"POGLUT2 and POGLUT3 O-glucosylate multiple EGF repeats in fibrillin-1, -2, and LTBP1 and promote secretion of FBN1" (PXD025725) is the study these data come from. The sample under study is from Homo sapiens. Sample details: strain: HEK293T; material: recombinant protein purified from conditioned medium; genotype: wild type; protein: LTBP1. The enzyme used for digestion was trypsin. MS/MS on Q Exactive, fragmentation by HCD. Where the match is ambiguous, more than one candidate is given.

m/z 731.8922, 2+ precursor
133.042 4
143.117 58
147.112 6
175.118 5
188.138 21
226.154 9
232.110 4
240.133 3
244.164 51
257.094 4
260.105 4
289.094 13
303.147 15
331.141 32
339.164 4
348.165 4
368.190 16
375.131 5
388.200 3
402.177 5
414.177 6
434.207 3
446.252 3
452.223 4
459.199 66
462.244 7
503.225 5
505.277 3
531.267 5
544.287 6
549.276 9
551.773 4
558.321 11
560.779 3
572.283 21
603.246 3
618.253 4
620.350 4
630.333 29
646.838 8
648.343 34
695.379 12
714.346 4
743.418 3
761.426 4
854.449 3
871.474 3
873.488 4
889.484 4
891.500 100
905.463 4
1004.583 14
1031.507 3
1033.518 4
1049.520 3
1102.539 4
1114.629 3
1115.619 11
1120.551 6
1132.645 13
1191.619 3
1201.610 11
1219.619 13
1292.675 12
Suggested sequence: (cam)-LC(cam)QIPVHGASVPK
Est. probability: 0.80
Other candidates: another sequence or form 0.20
Fragment assignments:
- 133.042: immonium C(cam)
- 143.117: a1
- 147.112: y1
- 226.154: y2-H2O
- 244.164: y2
- 289.094: int. C(cam)Q
- 303.147: a2
- 331.141: b2
- 402.177: int. C(cam)QI
- 446.252: y9++
- 459.199: b3
- 462.244: int. PVHGA
- 544.287: a4
- 549.276: int. PVHGAS
- 551.773: b10-H2O++
- 558.321: y6
- 560.779: b10++
- 572.283: b4
- 646.838: y12++
- 695.379: y7
- 873.488: y9-H2O
- 891.500: y9
- 905.463: b7
- 1004.583: y10
- 1033.518: b9
- 1102.539: b10-H2O
- 1114.629: y11-H2O
- 1115.619: y11-NH3
- 1120.551: b10
- 1132.645: y11
- 1191.619: a11
- 1201.610: b11-H2O
- 1219.619: b11
- 1292.675: y12